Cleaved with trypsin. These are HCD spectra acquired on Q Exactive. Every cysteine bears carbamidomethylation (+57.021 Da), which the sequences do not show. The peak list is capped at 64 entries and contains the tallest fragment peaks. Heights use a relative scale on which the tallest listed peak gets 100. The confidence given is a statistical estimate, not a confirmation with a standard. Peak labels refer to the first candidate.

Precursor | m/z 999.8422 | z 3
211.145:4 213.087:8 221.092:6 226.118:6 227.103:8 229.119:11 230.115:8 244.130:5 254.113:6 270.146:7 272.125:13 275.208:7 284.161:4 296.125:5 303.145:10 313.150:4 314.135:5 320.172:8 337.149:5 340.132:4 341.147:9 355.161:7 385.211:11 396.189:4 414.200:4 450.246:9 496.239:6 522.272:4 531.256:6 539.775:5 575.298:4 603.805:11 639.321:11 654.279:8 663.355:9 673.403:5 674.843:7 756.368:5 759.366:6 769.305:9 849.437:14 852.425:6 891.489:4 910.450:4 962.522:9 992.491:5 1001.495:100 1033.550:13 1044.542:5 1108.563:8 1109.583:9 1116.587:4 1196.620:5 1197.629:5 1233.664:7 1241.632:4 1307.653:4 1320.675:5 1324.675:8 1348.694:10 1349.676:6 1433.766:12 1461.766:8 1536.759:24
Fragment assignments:
* 1536.76 = y12
* 849.44 = y6
* 1433.77 = a17
* 603.81 = b14++
* 639.32 = b15++
* 303.15 = b2-NH3
* 1348.69 = b16
* 663.36 = y5
* 1109.58 = y8
* 450.25 = y3
* 962.52 = y7
* 341.15 = PDQ internal
* 1461.77 = b17
* 320.17 = b2
* 1324.68 = y10
* 674.84 = b16++
* 531.26 = b12-NH3++
* 226.12 = PGA internal
* 852.43 = y14-NH3++
* 1320.68 = a16
* 1197.63 = y9 isotope
* 1196.62 = y9
* 539.78 = b12++
* 1044.54 = y19++
* 756.37 = b8
* 575.30 = b13++
* 1307.65 = y10-NH3
* 910.45 = b10
Putative IDs: {"YRPGPGAGPGPAAGAALPDQSFLWNVFQR": 0.99}
Modifications: none | Calculated mass: 2996.5046 Da | Error: +0.1 ppm | Explained intensity: 41% | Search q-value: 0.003 | Protein: Programmed cell death protein 6 (PDCD6, O75340) | Protein's organism: Homo sapiens | Neutral mass: 2996.505 Da | Stretches of unproven order: Y1-R2, P3-G8, P9-G10, P11-A12, P18-D19, N25-V26, F27-R29